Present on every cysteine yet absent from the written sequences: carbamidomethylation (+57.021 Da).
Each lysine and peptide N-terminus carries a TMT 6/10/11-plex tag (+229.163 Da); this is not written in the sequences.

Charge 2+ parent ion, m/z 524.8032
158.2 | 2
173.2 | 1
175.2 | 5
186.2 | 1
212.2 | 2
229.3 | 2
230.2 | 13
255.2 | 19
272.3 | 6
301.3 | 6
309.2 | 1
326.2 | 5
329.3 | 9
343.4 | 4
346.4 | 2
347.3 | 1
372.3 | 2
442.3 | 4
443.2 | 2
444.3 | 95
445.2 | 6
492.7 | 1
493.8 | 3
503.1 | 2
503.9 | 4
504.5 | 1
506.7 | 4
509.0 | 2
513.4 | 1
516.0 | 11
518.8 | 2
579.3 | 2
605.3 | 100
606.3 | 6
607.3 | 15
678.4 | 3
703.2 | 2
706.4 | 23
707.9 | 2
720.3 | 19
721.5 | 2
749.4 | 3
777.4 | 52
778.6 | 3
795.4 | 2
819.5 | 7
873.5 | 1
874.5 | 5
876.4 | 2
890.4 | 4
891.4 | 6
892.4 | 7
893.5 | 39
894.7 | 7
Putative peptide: VDYVAPR, probability 0.99
Modifications: only the fixed ones; Elemental formula: C45[13C]4H78N11[15N]O13; Calculated monoisotopic mass: 1047.5916 Da; Mass error: +0.2 ppm; Protein: 26S proteasome non-ATPase regulatory subunit 13 A (PAPYR_327, A0ABQ8UW10); Organism: Paratrimastix pyriformis
Assigned peaks: 605.3 (y5), 444.3 (b2), 777.4 (b5), 706.4 (b4), 255.2 (y2-NH3), 720.3 (y6), 607.3 (b3), 516.0 (parent-H2O²⁺), 329.3 (b1), 272.3 (y2), 301.3 (a1), 445.2 (b2 M+1), 606.3 (y5 M+1), 326.2 (y3-NH3), 874.5 (b6), 175.2 (y1), 442.3 (y4), 343.4 (y3), 678.4 (a4), 749.4 (a5), 158.2 (y1-NH3), 721.5 (y6 M+1)

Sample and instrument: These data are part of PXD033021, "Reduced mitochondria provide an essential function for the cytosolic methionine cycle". The sample was taken from Paratrimastix pyriformis. The sample: material: cells; tmt channels: differential centrifugation subcellular fractions (LOPIT). Proteins were subjected to digestion with trypsin. Instrument and fragmentation method: Orbitrap Fusion, CID. MS2 resolution: low (0.5 m/z tolerance).